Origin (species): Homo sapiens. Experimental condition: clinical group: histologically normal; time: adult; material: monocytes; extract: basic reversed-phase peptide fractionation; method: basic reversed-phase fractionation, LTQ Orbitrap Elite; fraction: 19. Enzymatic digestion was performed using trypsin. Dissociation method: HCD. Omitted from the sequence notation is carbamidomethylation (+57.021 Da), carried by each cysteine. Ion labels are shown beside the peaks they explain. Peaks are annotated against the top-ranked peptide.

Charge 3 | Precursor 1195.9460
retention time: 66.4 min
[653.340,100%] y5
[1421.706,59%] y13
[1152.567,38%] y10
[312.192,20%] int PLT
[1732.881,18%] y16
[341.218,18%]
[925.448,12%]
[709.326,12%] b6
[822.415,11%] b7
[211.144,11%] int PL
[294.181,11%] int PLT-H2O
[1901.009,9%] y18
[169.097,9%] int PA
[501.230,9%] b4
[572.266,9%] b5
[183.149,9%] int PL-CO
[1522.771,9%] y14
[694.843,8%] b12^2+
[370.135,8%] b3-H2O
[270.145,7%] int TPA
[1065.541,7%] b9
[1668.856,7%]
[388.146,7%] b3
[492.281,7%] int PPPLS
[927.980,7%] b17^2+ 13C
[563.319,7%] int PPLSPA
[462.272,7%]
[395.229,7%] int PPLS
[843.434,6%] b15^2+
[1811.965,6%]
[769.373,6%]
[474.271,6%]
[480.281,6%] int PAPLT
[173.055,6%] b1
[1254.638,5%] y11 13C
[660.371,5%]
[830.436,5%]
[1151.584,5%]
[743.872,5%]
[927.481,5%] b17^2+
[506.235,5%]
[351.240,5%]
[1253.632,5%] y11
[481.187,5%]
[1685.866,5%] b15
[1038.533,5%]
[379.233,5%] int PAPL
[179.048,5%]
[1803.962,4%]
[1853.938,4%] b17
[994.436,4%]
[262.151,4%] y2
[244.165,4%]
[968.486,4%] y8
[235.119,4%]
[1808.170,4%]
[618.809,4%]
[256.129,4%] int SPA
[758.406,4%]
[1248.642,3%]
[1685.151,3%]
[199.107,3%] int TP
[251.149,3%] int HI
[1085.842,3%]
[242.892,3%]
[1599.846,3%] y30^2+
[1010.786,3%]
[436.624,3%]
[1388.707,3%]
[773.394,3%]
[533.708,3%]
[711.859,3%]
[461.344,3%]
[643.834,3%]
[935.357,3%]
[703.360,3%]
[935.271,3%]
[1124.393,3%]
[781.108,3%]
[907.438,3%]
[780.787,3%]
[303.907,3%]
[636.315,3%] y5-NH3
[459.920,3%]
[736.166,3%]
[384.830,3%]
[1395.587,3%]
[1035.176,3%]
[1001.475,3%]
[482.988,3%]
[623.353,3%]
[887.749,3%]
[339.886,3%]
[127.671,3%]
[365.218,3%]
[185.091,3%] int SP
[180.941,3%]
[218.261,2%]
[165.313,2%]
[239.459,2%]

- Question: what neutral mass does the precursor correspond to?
  With 1.00728 as the proton mass, (m/z − 1.00728) × 3 = 3584.816 Da.

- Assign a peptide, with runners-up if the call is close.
  [Carbamyl]-ESQLAHIKDEPPPLSPAPLTPATPSSLDPFFSR
Reliability: near certain, 99%
Other possibilities: none close